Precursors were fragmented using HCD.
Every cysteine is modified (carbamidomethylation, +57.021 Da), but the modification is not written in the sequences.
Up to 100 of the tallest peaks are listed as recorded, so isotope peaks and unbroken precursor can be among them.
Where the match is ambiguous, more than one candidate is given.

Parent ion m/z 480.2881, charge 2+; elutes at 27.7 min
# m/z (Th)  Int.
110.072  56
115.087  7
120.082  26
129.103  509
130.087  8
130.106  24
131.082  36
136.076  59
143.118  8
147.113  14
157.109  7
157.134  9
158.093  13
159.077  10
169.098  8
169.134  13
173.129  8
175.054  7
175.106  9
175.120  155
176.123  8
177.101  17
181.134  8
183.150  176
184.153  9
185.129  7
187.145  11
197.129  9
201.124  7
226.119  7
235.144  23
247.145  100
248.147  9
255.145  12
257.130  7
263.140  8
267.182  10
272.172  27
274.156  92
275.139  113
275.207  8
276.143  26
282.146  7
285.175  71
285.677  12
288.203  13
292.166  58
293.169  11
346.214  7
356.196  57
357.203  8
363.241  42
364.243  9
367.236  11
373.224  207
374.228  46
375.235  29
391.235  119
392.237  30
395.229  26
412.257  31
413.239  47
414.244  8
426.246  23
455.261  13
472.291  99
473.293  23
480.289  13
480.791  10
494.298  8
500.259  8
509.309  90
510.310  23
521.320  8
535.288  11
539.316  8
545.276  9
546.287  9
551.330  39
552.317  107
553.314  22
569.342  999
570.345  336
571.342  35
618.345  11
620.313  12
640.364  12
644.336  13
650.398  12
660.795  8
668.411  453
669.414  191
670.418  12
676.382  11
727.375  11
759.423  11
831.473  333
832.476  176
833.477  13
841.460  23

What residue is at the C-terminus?
Arginine [R].

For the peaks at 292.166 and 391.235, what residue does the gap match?
For a gap of 99.069, the match is valine (V), with residue mass 99.068.

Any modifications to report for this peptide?
Nope.

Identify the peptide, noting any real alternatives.
KYVPPSLR, probability 0.99

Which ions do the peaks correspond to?
y1 = 175.120, y2 = 288.203, y4 = 472.291, y5 = 569.342, y5++ = 285.175, y6 = 668.411, y7 = 831.473, b2 = 292.166, b3 = 391.235, y1-H2O = 157.109, y1-NH3 = 158.093, y4-NH3 = 455.261, y5-H2O = 551.330, y5-NH3 = 552.317, y6-H2O = 650.398, b2-H2O = 274.156, b2-NH3 = 275.139, b3-H2O = 373.224, a3 = 363.241, precursor++ = 480.289, internal VP-CO = 169.134, internal SL-CO = 173.129, internal VP = 197.129, internal SL = 201.124, internal YV-CO = 235.144, internal YV = 263.140, internal PPS = 282.146, internal PPSL = 395.229, Imm-Y = 136.076, y1 isotope = 176.123, b2-NH3 isotope = 276.143, y5++ isotope = 285.677, b2 isotope = 293.169, a3 isotope = 364.243, b3-H2O isotope = 374.228, b3 isotope = 392.237, y4 isotope = 473.293, precursor++ isotope = 480.791, y5 isotope = 570.345, y6 isotope = 669.414, y6 2nd isotope = 670.418, y7 isotope = 832.476, y7 2nd isotope = 833.477